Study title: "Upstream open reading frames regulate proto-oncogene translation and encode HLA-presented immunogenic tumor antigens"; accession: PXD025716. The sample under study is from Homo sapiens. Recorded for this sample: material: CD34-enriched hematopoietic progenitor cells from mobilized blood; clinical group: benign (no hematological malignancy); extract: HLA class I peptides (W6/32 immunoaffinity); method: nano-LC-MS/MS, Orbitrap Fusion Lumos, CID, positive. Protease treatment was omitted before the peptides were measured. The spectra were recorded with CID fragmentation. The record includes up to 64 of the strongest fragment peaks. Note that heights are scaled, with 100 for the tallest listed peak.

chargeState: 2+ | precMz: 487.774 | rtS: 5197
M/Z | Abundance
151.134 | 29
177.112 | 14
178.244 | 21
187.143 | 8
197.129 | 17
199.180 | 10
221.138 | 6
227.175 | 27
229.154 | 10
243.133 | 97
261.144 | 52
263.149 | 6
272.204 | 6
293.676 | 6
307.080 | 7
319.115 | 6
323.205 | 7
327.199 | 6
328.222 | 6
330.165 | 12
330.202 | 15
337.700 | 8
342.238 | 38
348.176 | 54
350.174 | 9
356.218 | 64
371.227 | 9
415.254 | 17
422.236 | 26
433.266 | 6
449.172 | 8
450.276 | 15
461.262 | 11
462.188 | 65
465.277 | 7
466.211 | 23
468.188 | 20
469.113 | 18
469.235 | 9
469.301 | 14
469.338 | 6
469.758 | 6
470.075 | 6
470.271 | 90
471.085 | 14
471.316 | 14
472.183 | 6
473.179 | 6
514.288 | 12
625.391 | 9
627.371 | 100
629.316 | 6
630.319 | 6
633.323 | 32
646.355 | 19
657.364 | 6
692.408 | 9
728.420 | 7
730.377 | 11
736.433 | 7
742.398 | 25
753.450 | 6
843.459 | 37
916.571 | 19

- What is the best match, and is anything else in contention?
  - TLIDALDTL, 98%

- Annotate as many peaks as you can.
  y3+ = 348.18, y4+ = 461.26, b3+ = 328.22, b5+ = 514.29, b6+ = 627.37, b7+ = 742.40, y3-H2O+ = 330.17, y6-H2O+ = 629.32, b2-H2O+ = 197.13, a2+ = 187.14

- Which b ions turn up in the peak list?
  b3, b5, b6 and b7.